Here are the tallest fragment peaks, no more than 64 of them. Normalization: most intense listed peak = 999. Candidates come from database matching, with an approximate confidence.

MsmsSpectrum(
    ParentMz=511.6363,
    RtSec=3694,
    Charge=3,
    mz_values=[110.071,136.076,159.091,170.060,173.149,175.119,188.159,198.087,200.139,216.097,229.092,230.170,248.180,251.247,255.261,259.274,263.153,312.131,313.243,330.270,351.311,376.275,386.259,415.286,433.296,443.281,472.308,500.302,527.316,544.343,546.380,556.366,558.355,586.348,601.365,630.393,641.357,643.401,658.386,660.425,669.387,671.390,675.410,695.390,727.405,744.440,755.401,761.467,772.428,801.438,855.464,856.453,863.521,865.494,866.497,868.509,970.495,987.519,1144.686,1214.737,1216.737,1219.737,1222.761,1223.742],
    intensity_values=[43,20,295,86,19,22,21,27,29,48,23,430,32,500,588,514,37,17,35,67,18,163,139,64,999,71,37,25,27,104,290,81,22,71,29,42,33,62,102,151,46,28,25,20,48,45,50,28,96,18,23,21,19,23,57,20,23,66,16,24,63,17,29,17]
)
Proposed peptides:
#1 WK[+229.1629]GGNTNIGK[+229.1629] 99%
Modified residues: a TMT 6/10/11-plex tag on K2 and a TMT 6/10/11-plex tag on K10
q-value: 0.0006
Observed mass: 1531.887 Da
Annotation:
376.275  y1 +K[+229.1629]
433.296  y2 +G
546.380  y3 +I
660.425  y4 +N
761.467  y5 +T
544.343  b2 +WK[+229.1629]
601.365  b3 +G
658.386  b4 +G
772.428  b5 +N
987.519  b7 +TN
415.286  y2-H2O
643.401  y4-NH3
744.440  y5-NH3
527.316  b2-NH3
641.357  b4-NH3
755.401  b5-NH3
855.464  b6-H2O
856.453  b6-NH3
970.495  b7-NH3
630.393  a4
198.087  NT-H2O internal
216.097  NT internal
229.092  GGN internal
472.308  K[+229.1629]GG internal
586.348  K[+229.1629]GGN internal
159.091  immonium W
230.170  cleaved tag

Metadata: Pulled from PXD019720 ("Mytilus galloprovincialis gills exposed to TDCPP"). This sample is of Mytilus galloprovincialis origin. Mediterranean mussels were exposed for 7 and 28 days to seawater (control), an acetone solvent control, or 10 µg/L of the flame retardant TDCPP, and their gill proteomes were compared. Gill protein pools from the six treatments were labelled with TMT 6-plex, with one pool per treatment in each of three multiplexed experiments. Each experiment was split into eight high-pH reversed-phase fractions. Recorded for this sample: run type: fraction series; material: gills; mixed conditions: control, solvent control (acetone) and TDCPP 10 µg/L at 7 and 28 days; extract: high pH reversed-phase peptide fraction; fraction: fraction 7. Enzyme: trypsin. Tandem mass spectra were obtained on LTQ Orbitrap Elite.